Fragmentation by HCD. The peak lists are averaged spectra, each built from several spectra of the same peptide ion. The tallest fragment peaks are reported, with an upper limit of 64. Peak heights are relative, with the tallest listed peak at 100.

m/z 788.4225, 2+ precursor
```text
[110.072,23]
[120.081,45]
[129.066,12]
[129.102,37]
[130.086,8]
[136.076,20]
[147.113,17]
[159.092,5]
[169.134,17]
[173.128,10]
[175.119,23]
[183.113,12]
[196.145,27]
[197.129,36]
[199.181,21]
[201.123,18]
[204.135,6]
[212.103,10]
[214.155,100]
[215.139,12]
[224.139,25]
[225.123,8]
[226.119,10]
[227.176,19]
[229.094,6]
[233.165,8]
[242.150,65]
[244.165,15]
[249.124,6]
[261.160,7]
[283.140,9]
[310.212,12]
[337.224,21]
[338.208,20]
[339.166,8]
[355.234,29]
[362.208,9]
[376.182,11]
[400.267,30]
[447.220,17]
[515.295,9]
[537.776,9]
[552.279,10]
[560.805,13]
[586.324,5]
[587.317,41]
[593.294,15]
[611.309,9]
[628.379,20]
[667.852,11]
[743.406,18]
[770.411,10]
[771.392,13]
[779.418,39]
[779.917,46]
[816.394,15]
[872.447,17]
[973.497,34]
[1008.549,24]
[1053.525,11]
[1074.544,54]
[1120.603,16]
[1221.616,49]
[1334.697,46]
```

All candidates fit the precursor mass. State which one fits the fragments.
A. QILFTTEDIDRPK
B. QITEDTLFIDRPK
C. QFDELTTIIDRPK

Chosen: A (QILFTTEDIDRPK). Match counts for b and y ions: 16 for A, 8 for B and 5 for C.

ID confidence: confident, 99%
Interpreted peaks: y1 at 147.11 | y2 at 244.17 | y3 at 400.27 | y4 at 515.30 | y5 at 628.38 | y6 at 743.41 | y7 at 872.45 | y8 at 973.50 | y9 at 1074.54 | y9++ at 537.78 | y10 at 1221.62 | y10++ at 611.31 | y11 at 1334.70 | y11++ at 667.85 | b2 at 242.15 | b3 at 355.23 | y1-H2O at 129.10 | y1-NH3 at 130.09 | b2-H2O at 224.14 | b2-NH3 at 225.12 | b3-H2O at 337.22 | b3-NH3 at 338.21 | b5-NH3 at 586.32 | a2 at 214.16 | p-H2O++ at 779.42 | p-NH3++ at 779.92 | internal IL-CO at 199.18 | internal IL at 227.18 | internal LF-CO at 233.17 | internal FT at 249.12 | internal LF at 261.16 | internal LFT at 362.21 | F immonium at 120.08